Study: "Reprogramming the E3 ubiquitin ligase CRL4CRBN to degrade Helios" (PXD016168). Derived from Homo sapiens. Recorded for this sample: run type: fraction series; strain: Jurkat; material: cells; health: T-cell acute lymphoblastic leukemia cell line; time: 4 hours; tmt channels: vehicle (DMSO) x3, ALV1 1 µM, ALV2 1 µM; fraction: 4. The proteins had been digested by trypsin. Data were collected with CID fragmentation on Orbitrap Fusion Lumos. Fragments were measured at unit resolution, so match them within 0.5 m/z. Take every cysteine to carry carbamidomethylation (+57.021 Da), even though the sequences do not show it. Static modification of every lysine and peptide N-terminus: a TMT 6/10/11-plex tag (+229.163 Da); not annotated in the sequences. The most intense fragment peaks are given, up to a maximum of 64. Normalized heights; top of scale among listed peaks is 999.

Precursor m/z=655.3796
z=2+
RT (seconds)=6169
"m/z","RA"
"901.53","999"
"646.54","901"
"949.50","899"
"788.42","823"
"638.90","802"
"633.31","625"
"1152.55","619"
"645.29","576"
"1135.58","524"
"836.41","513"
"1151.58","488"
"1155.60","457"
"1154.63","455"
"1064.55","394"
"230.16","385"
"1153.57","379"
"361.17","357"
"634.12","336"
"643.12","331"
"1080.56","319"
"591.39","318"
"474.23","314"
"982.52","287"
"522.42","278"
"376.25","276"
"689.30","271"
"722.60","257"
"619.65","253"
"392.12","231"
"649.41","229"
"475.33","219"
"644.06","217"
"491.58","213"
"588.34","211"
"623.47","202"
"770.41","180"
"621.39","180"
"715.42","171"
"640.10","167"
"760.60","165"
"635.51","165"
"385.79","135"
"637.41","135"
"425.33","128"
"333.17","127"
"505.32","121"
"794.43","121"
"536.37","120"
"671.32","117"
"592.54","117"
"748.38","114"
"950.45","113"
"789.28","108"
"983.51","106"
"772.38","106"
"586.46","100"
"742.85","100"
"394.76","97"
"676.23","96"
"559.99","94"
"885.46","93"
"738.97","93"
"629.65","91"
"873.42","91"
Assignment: MLNTVLYAR
Assignment confidence: 99%
Alternatives: none
Modified residues: only the fixed ones; Calculated monoisotopic mass: 1308.7427 Da; Precursor mass error: +1.5 ppm; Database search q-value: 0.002; Peptide ends: one end was not made by the enzyme; Order not fixed by the main ion series: none
What each peak is:
333.17  a1
361.17  b1
392.12  y3-NH3
474.23  b2
588.34  b3
621.39  y5
646.54  precursor-H2O++
671.32  b4-H2O
689.30  b4
770.41  b5-H2O
788.42  b5
789.28  b5 isotope
836.41  y7
901.53  b6
949.50  y8
950.45  y8 isotope
1064.55  b7
1135.58  b8